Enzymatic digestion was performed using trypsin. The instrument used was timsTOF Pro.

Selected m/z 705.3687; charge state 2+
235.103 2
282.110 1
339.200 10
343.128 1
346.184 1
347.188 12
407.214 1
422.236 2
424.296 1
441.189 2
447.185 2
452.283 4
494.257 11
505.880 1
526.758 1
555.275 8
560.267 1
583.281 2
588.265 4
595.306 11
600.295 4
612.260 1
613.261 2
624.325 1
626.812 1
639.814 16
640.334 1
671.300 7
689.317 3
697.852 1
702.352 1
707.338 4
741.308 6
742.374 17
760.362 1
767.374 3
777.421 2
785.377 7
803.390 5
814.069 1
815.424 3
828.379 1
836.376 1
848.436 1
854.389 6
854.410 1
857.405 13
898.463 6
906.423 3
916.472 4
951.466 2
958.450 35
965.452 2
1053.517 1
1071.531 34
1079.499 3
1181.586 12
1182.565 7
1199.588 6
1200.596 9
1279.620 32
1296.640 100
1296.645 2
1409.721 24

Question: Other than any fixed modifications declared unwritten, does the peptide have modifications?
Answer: The answer is no.

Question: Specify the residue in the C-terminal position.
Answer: The residue is lysine (K).

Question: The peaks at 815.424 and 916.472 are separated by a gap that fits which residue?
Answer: The separation is 101.048, consistent with threonine (T) at residue mass 101.048.

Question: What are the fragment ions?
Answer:
- y3, 347.188
- y4, 494.257
- y5, 595.306
- y6, 742.374
- y7, 857.405
- y8, 958.450
- y9, 1071.531
- y10, 1199.588
- y10^2, 600.295
- y11, 1296.645
- b3, 339.200
- b4, 452.283
- b7, 815.424
- b8, 916.472
- y9-H2O, 1053.517
- y10-H2O, 1181.586
- y10-NH3, 1182.565
- y11-NH3, 1279.620
- y11-H2O^2, 639.814
- b8-H2O, 898.463
- precursor, 1409.721
- PQLTD internal, 555.275

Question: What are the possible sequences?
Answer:
1. IPQLTDFTFEAK: 99%

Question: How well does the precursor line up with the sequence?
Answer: Calculated m/z 705.3692 implies an error of -0.7 ppm.